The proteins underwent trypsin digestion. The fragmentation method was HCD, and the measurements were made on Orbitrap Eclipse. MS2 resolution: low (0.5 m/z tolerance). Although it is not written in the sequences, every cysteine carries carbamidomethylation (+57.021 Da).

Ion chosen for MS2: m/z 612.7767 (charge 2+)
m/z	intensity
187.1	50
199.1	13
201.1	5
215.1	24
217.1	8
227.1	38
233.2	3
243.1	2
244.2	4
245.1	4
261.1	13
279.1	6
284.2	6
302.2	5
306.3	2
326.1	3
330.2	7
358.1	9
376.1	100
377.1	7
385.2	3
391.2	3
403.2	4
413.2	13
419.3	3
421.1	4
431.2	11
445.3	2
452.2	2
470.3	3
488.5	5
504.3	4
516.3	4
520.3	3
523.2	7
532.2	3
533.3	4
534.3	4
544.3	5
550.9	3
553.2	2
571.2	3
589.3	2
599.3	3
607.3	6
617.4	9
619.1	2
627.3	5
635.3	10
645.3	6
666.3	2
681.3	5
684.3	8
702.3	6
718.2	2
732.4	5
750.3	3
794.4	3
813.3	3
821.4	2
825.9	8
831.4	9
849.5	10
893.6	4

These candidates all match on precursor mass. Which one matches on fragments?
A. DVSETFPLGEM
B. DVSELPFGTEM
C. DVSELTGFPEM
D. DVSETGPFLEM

Answer: C

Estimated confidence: almost certain
Ions assigned: y2 279.1, y3 376.1, y4 523.2, y6 681.3, y7 794.4, b2 215.1, b3 302.2, b4 431.2, b5 544.3, b6 645.3, b7 702.3, b8 849.5, y2-H2O 261.1, y3-H2O 358.1, b3-H2O 284.2, b4-H2O 413.2, b6-H2O 627.3, b7-H2O 684.3, b8-H2O 831.4, a2 187.1, a4 403.2, a5 516.3, a6 617.4, a8 821.4, y3 isotope 377.1